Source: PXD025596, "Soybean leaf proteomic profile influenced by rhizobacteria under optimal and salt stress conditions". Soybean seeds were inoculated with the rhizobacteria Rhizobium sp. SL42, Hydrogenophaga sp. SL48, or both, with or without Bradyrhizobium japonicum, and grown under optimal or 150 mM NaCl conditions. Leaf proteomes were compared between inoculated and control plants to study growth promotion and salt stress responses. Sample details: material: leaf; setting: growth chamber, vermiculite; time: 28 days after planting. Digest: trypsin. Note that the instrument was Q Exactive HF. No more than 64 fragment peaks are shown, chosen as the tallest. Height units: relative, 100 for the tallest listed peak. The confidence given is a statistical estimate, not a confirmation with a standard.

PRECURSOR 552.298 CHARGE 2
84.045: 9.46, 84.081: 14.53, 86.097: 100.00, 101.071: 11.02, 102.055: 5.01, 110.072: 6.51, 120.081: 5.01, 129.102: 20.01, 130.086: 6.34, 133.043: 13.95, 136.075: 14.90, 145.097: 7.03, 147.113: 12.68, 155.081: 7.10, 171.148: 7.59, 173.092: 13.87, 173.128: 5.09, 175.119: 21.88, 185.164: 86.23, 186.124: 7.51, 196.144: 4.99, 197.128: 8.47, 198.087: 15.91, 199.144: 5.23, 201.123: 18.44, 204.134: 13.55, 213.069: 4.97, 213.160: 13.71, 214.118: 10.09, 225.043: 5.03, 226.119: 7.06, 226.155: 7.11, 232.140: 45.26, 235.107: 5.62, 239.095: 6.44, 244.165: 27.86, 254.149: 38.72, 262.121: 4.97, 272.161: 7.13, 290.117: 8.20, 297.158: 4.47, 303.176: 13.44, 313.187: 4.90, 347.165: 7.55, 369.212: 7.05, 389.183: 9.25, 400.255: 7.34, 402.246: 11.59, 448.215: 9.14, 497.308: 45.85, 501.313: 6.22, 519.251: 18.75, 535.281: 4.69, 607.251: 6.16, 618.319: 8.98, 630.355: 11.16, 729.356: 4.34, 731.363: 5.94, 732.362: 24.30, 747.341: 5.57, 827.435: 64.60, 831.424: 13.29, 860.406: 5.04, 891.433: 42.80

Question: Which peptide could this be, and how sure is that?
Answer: VIGGM[Oxidation]EVVQR (confidence 99%)

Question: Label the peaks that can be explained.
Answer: y1 175.12; y2 303.18; y3 402.25; y4 501.31; y5 630.36; y8 891.43; b2 213.16; y8-CH4SO 827.44; a2 185.16; imm(E-H2O) 84.05; imm(L/I) 86.10; imm(Q) 101.07; imm(E) 102.06